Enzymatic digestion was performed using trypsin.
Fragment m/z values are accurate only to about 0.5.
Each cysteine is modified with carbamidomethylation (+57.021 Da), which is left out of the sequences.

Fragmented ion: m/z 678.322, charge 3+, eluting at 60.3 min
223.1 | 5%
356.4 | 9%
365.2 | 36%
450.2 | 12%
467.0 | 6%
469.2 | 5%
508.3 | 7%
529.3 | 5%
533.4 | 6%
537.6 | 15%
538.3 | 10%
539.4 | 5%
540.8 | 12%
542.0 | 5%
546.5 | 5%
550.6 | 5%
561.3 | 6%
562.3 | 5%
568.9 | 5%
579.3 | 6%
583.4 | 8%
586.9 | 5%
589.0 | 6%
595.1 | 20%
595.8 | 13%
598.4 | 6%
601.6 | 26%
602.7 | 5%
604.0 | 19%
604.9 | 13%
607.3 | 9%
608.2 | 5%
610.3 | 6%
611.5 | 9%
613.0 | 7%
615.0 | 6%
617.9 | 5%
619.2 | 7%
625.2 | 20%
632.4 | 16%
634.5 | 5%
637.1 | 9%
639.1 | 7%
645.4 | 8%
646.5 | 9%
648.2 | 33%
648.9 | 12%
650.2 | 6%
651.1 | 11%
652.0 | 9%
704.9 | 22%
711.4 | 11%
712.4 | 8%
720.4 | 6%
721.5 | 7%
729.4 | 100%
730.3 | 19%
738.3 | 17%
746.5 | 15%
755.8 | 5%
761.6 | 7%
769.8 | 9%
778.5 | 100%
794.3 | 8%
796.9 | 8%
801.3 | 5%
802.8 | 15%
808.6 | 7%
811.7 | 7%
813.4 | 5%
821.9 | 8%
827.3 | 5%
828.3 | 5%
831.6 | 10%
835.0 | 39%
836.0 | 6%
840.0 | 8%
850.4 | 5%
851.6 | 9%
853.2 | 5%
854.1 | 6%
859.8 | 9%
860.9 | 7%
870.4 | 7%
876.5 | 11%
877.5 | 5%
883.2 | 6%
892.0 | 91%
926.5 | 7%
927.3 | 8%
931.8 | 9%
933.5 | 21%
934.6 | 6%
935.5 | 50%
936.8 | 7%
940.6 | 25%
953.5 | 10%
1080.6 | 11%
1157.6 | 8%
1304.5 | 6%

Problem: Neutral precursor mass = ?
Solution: 2031.944 Da, calculated as (m/z − 1.00728) × 3.

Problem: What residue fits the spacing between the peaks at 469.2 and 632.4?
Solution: The difference is 163.2, which corresponds to tyrosine (Y), residue mass 163.1.

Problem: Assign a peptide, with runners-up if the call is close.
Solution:
1. YSNIM[Oxidation]ISQFGFPYANHK	99%

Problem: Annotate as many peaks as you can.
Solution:
469.2  y4
632.4  y5
729.4  y6
876.5  y7
933.5  y8
1080.6  y9
540.8  y9 2+
648.2  y11 2+
704.9  y12 2+
778.5  y13 2+
835.0  y14 2+
892.0  y15 2+
595.1  y15 3+
935.5  y16 2+
365.2  b3
625.2  b5
738.3  b6
953.5  b8
1157.6  b10
579.3  b10 2+
711.4  y6-H2O
607.3  b5-H2O
720.4  b6-H2O
223.1  a2
730.3  y6 isotope
877.5  y7 isotope
934.6  y8 isotope

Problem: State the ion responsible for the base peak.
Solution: Assignment for m/z 778.5: y13 2+, i.e. the last 13 residues (MISQFGFPYANHK), charge 2+.